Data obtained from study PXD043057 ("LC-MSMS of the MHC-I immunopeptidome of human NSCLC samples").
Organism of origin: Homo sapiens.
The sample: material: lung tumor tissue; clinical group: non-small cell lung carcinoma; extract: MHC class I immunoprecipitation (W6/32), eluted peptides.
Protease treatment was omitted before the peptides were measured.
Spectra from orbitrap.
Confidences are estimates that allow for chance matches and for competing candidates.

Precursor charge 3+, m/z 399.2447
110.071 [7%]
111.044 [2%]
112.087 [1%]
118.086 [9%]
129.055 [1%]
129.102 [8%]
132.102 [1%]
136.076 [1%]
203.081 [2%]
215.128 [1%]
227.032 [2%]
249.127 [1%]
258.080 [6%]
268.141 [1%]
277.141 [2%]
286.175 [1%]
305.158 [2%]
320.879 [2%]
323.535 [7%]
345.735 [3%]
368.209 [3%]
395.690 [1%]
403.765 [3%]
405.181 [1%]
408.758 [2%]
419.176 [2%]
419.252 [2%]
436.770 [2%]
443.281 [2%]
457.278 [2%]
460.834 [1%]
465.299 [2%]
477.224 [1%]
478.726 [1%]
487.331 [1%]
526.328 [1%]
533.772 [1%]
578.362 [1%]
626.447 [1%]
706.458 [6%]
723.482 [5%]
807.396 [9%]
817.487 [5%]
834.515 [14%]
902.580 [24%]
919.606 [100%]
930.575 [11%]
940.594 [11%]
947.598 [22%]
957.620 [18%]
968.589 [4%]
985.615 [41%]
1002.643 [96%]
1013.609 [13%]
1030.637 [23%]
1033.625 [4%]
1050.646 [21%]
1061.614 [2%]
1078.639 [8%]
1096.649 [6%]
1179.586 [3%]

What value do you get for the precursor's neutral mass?
It comes to 1194.712 Da, via (m/z − 1.00728) × 3.

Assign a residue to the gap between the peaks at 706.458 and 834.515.
A difference of 128.057 is observed; it matches glutamine (Q), residue mass 128.059.

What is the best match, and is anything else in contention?
HRKRKQLMV
ID confidence: confident

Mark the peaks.
- a7, 919.606
- b7, 947.598
- a8, 1050.646
- b6, 834.515
- b7-NH3, 930.575
- y1, 118.086
- b8, 1078.639
- immonium H, 110.071
- b5, 706.458
- b6-NH3, 817.487
- b2-NH3, 277.141
- b8-NH3, 1061.614
- b6-H2O++, 408.758
- b7-H2O++, 465.299
- y2, 249.127
- b4, 578.362
- immonium R-NH3, 112.087